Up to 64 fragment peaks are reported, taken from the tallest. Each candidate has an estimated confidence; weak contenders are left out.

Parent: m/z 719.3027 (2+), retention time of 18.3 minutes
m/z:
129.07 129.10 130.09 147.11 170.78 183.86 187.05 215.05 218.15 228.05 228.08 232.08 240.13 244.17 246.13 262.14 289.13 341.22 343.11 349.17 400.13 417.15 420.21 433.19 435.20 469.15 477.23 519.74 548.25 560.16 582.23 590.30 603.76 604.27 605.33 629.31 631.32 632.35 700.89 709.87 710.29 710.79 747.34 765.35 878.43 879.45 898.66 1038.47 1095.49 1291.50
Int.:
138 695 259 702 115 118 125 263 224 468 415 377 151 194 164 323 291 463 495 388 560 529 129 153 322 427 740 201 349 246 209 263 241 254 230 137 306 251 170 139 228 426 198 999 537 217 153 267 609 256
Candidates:
- C[Carbamidomethyl]AQ[Ammonia-loss]GC[Carbamidomethyl]IC[Carbamidomethyl]KGASDK - 0.75
Measured neutral mass: 1436.591 Da
Labelled peaks: 129.07 (int(GA)); 129.10 (y1-H2O); 130.09 (y1-NH3); 147.11 (y1); 232.08 (b2); 262.14 (y2); 289.13 (int(C[Carbamidomethyl]K)); 343.11 (b3); 349.17 (y3); 400.13 (b4); 420.21 (y4); 477.23 (y5); 519.74 (y9²⁺); 548.25 (y10²⁺); 560.16 (b5); 603.76 (y11²⁺); 604.27 (y11²⁺+i); 605.33 (y6); 710.29 (prec-H2O²⁺); 710.79 (prec-NH3²⁺); 747.34 (y7-H2O); 765.35 (y7); 878.43 (y8); 1038.47 (y9); 1095.49 (y10); 1291.50 (b12)

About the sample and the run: Sample organism: Homo sapiens. The sample: strain: MDA-MB-231; material: cells; health: breast adenocarcinoma; medium: DMEM with 10% fetal bovine serum; extract: perchloric acid extraction (5%). Enzyme used for proteolysis: trypsin. Recorded with HCD fragmentation (instrument: Orbitrap Exploris 240).